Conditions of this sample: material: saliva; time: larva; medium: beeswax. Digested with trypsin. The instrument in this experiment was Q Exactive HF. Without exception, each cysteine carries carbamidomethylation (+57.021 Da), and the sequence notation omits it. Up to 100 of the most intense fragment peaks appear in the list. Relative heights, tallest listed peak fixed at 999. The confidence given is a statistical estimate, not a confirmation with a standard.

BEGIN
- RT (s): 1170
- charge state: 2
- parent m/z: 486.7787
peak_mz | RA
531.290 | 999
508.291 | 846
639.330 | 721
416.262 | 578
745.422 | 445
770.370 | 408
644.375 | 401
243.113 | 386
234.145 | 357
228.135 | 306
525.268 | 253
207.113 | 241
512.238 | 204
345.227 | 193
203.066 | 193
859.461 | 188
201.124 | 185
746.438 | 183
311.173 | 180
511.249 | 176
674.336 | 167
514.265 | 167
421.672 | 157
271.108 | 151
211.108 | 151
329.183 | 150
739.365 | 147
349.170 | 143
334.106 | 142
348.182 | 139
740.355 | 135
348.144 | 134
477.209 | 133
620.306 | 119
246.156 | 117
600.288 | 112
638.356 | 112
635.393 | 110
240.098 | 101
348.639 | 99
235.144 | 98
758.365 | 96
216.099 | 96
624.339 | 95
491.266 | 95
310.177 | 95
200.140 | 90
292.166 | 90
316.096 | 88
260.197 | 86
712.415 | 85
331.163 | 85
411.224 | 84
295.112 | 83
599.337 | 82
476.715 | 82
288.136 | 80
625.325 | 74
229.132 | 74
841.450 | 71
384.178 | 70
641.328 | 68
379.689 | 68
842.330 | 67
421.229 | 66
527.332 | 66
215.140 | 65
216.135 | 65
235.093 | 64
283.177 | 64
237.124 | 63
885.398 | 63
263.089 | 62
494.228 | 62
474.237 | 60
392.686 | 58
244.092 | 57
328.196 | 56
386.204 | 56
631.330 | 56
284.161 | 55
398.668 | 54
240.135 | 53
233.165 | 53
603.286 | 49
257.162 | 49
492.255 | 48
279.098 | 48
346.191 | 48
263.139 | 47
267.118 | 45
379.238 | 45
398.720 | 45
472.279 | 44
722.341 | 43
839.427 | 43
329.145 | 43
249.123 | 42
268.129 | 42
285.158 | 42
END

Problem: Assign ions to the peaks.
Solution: 416.26 = y4 | 531.29 = y5 | 644.38 = y6 | 745.42 = y7 | 859.46 = y8 | 228.14 = b2 | 329.18 = b3 | 514.27 = y5-NH3 | 841.45 = y8-H2O | 421.23 = y8-H2O++ | 211.11 = b2-NH3 | 311.17 = b3-H2O | 200.14 = a2 | 244.09 = int N[Deamidated]GA

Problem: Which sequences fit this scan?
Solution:
- LNTLN[Deamidated]GALR, probability 0.98

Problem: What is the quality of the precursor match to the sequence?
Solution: The m/z should be 486.7773 in theory, so the error is +2.9 ppm.

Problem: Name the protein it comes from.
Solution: Carboxypeptidase N subunit 2 (LOC113517648, A0A6J1WYQ5), residues 204 to 212.